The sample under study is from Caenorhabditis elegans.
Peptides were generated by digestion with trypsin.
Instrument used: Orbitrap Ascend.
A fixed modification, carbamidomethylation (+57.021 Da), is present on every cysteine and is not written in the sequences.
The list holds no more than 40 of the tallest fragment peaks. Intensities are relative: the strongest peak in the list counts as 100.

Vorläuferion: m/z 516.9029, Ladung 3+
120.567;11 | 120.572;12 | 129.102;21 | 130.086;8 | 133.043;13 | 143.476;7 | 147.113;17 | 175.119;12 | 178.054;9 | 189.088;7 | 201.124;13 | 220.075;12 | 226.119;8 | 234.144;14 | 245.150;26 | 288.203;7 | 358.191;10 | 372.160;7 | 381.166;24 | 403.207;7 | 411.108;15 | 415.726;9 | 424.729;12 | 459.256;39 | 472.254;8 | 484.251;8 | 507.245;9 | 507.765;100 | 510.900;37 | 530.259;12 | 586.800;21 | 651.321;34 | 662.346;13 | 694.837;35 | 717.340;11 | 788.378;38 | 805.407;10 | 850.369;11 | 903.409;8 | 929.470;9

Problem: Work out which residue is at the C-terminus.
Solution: It is lysine (K).

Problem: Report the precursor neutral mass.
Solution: The m/z less the proton mass (1.00728), all multiplied by 3, is 1547.687 Da.

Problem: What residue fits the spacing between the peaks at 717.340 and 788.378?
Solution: A residue mass of 71.037, that of alanine (A), matches the observed gap of 71.038.

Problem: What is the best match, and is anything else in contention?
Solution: CSELRN(+0.98)AEEPQSK - 0.99

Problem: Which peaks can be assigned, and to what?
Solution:
  129.102 y1-H2O
  130.086 y1-NH3
  133.043 a1
  147.113 y1
  220.075 a2
  226.119 PQ internal
  234.144 y2
  372.160 b6-H2O 2+
  381.166 b6 2+
  459.256 y4
  510.900 precursor-H2O 3+
  530.259 y9 2+
  586.800 y10 2+
  651.321 y11 2+
  694.837 y12 2+
  717.340 y6
  788.378 y7
  903.409 y8

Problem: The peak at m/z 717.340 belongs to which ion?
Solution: The peak at m/z 717.340 comes from y6, that is, the last 6 residues (EEPQSK), charge 1+.

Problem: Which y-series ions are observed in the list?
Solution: y1, y2, y4, y6, y7, y8, y9, y10, y11 and y12.

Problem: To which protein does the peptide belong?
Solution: Condensin complex subunit 1 (dpy-28, Q9U2M1), residues 519 to 531.